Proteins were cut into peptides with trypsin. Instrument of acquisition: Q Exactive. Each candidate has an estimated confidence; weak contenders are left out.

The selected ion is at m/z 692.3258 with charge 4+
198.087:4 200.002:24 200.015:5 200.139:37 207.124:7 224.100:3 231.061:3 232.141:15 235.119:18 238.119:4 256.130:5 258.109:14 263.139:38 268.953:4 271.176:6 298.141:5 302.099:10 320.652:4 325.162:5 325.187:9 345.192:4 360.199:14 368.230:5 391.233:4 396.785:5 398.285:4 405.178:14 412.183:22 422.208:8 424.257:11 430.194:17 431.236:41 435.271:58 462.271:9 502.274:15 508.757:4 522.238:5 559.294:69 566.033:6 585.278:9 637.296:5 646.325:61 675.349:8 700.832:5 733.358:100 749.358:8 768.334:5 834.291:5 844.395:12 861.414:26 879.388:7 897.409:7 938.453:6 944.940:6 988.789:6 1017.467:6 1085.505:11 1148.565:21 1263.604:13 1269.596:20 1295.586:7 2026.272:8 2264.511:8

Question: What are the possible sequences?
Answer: SPAGFSHQQTVEPHN[Deamidated]SSIQSSGAAQGR (prob. 98%)

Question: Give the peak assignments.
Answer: internal PH-CO = 207.124, y2 = 232.141, internal PH = 235.119, b3-H2O = 238.119, b3 = 256.130, y3 = 360.199, y9-H2O(2+) = 422.208, y4 = 431.236, y5 = 502.274, y6 = 559.294, internal PHN[Deamidated]SSI = 637.296, y7 = 646.325, y14(2+) = 700.832, y8 = 733.358, y15(2+) = 749.358, y9-NH3 = 844.395, y9 = 861.414, b18-NH3(2+) = 944.940, b19(2+) = 1017.467, y12 = 1148.565, y13 = 1263.604, b12 = 1269.596

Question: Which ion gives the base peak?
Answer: The signal at m/z 733.358 corresponds to y8, namely the last 8 residues (SSGAAQGR), charge 1+.

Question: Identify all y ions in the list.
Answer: y2, y3, y4, y5, y6, y7, y8, y9, y12, y13, y14 and y15.

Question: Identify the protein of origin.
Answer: DNA polymerase III subunit gamma/tau (dnaX, A0A0B7GUA2, Treponema phagedenis), residues 393 to 419.